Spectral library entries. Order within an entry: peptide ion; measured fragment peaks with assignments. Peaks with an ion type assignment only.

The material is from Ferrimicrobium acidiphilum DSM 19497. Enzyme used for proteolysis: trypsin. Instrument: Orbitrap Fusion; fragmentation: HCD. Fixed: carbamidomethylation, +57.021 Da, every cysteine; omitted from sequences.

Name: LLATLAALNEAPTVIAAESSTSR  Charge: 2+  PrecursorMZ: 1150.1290
- (227.176,4) b2
- (268.166,7) internal LAT-18
- (286.177,4) internal LAT
- (298.214,4) b3
- (357.215,5) internal ATLA
- (369.251,4) internal LAAL
- (381.251,9) b4-18
- (399.261,8) b4
- (484.352,3) a5
- (494.336,7) b5-18
- (512.347,4) b5
- (537.265,9) y5
- (565.373,14) b6-18
- (583.384,10) b6
- (626.426,3) a7
- (636.411,18) b7-18
- (654.421,14) b7
- (666.313,5) y6
- (737.345,8) y7
- (749.496,6) b8-18
- (767.509,4) b8
- (808.384,17) y8
- (881.546,2) b9
- (921.469,15) y9
- (993.570,3) b10-17
- (1010.593,10) b10
- (1020.536,3) y10
- (1064.610,4) b11-17
- (1081.630,4) b11
- (1121.582,3) y11
- (1218.636,100) y12
- (1289.673,57) y13
- (1400.705,4) y14-18
- (1418.717,30) y14
- (1515.733,6) y15-17
- (1532.759,67) y15
- (1628.821,4) y16-17
- (1645.843,36) y16
- (1699.860,4) y17-17
- (1716.877,29) y17
- (1770.901,3) y18-17
- (1787.915,23) y18
- (1901.001,3) y19
- (1902.002,5) y19 iso1
Probability: 99%

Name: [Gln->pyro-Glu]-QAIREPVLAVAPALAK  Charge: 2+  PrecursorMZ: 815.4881
- (147.112,10) y1
- (169.097,10) internal AP
- (200.138,4) y2-18
- (218.149,16) y2
- (240.134,5) internal APA
- (282.180,13) internal PAL
- (331.234,8) y3
- (353.219,9) internal APAL
- (481.279,15) b9^2
- (499.324,37) y5
- (530.809,11) b10^2
- (566.327,11) b11^2
- (570.359,14) y6
- (777.426,15) b7
- (961.545,29) b9
- (1032.623,10) a10
- (1060.614,38) b10
- (1103.660,15) a11
- (1131.652,100) b11
- (1299.742,24) b13
- (1412.819,24) b14
- (1483.866,17) b15
Probability: 99%

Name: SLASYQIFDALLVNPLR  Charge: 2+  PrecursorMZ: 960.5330
- (173.129,7) a2
- (175.119,3) y1
- (201.124,11) b2
- (251.104,2) internal SY
- (272.161,8) b3
- (292.130,3) internal YQ
- (341.183,9) b4-18
- (359.195,6) b4
- (379.162,4) internal SYQ
- (385.258,15) y3
- (450.200,5) internal ASYQ
- (492.246,4) internal SYQI
- (494.262,3) a5
- (499.301,43) y4
- (504.248,10) b5-18
- (522.260,3) b5
- (598.369,22) y5
- (632.305,9) b6-18
- (650.318,10) b6
- (690.905,2) y12-18^2
- (711.454,29) y6
- (745.395,7) b7-18
- (746.380,4) b7-17
- (763.402,11) b7
- (824.540,20) y7
- (895.576,23) y8
- (1010.602,34) y9
- (1025.493,4) b9
- (1078.535,3) b10-18
- (1096.531,6) b10
- (1139.656,3) y10-18
- (1157.671,100) y10
- (1191.598,4) b11-18
- (1209.616,5) b11
- (1270.755,52) y11
- (1322.710,3) b12
- (1380.802,2) y12-18
- (1381.793,7) y12-17
- (1398.813,43) y12
- (1561.877,13) y13
- (1562.878,15) y13 iso1
- (1648.915,10) y14
- (1719.936,3) y15
- (1720.941,4) y15 iso1
Probability: 99%